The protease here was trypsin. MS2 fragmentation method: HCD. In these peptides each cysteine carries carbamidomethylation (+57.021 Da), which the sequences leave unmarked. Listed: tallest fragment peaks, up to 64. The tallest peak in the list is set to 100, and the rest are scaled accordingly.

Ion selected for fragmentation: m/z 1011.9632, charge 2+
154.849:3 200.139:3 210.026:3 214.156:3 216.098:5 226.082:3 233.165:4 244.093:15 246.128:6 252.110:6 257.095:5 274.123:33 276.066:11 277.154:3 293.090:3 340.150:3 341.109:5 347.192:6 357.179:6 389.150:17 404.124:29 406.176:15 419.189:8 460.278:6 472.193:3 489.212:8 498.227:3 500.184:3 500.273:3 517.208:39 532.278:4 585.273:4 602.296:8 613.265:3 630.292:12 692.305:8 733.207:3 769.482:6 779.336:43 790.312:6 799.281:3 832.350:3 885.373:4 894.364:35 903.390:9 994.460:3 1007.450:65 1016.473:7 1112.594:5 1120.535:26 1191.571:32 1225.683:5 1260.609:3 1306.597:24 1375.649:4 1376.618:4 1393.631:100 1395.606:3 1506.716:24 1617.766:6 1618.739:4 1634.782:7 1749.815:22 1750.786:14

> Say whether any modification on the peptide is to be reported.
No, there is none to report.

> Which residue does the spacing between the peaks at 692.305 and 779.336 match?
A residue mass of 87.032, that of serine (S), matches the observed gap of 87.031.

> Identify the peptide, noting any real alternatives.
ICDQISDAILDSCLRED
Confidence in the match: firm, 99%

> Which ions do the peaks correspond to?
419.189  y3 +RED
532.278  y4 +L
692.305  y5 +C
779.336  y6 +S
894.364  y7 +D
1007.450  y8 +L
1120.535  y9 +I
1191.571  y10 +A
1306.597  y11 +D
1393.631  y12 +S
1506.716  y13 +I
1634.782  y14 +Q
1749.815  y15 +D
274.123  b2 +IC
389.150  b3 +D
517.208  b4 +Q
630.292  b5 +I
832.350  b7 +SD
903.390  b8 +A
1016.473  b9 +I
500.184  b4-17
613.265  b5-17
885.373  b8-18
246.128  a2
489.212  a4
602.296  a5
216.098  internal DQ-28
244.093  internal DQ
276.066  internal CD
357.179  internal DQI
404.124  internal CDQ

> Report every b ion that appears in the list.
b2, b3, b4, b5, b7, b8 and b9.